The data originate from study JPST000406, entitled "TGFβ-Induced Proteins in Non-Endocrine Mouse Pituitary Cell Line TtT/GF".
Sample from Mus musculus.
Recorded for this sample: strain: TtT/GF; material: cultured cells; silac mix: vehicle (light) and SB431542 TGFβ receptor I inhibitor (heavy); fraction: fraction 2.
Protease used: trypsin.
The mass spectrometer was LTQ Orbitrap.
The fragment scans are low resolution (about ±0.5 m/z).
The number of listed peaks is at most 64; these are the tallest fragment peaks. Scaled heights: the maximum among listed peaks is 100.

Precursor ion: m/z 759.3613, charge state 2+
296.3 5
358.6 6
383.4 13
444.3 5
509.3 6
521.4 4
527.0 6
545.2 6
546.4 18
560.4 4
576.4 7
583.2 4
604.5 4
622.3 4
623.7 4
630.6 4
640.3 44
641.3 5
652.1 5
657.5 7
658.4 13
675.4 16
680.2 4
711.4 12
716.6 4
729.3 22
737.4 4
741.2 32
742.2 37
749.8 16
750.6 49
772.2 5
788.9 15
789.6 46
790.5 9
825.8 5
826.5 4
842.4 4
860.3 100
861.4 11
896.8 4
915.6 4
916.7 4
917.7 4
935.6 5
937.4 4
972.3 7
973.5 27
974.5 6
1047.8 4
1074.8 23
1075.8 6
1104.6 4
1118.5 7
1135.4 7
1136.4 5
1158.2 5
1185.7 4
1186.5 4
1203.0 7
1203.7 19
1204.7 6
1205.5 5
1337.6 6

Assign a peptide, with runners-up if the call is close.
* SGGIETIANEYSDR[Label:13C(6)] (99%)

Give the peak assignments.
296.3 = y2; 383.4 = y3; 444.3 = b5; 545.2 = b6; 546.4 = y4; 640.3 = b7-H2O; 641.3 = b7-H2O isotope; 658.4 = b7; 675.4 = y5; 711.4 = b8-H2O; 729.3 = b8; 750.6 = precursor-H2O++; 789.6 = y6; 790.5 = y6 isotope; 826.5 = b9-NH3; 842.4 = y7-H2O; 860.3 = y7; 861.4 = y7 isotope; 973.5 = y8; 974.5 = y8 isotope; 1074.8 = y9; 1075.8 = y9 isotope; 1118.5 = b11-NH3; 1135.4 = b11; 1136.4 = b11 isotope; 1185.7 = y10-H2O; 1203.7 = y10; 1337.6 = b13

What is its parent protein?
Heat shock 70 kDa protein 4L (Hspa4l, P48722), residues 20 to 33.